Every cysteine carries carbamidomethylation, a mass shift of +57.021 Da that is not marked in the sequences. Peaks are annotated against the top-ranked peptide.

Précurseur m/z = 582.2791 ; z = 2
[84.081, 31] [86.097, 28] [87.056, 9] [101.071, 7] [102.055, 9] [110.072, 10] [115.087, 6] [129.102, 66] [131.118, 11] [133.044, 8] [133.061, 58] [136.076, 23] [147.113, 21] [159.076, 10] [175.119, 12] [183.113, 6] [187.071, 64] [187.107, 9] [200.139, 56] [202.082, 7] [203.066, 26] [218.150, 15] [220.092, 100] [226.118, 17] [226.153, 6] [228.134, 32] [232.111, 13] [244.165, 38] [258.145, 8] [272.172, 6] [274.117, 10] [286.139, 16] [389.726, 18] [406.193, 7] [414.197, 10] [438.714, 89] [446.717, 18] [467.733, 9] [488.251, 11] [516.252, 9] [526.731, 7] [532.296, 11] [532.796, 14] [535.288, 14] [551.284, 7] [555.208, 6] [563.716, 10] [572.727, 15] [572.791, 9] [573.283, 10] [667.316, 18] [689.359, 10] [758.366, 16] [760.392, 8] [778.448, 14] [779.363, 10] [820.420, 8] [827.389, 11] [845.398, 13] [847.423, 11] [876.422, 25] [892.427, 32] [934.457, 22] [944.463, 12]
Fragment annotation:
133.061,y1
220.092,y2
406.193,y4
758.366,b8
845.398,b9
944.463,b10
516.252,b11++
202.082,y2-H2O
203.066,y2-NH3
827.389,b9-H2O
414.197,b9-H2O++
101.071,a2
84.081,immonium K-NH3
87.056,immonium N
102.055,immonium E
Possible peptides: {"AGKEESGVSVSN": "75%"}
Measured neutral mass: 1162.544 Da

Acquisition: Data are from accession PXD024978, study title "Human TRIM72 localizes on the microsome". Organism of origin: Homo sapiens. Experimental condition: strain: HEK293T; material: TRIM72-bound microvesicle fraction (size exclusion chromatography); genotype: overexpression of 2xStrep-tagged human TRIM72; time: 48 h after transfection; extract: streptactin affinity purification and size exclusion fraction, FASP digest. The digesting enzyme was trypsin. For these measurements the instrument was Q Exactive and fragmentation was done by HCD.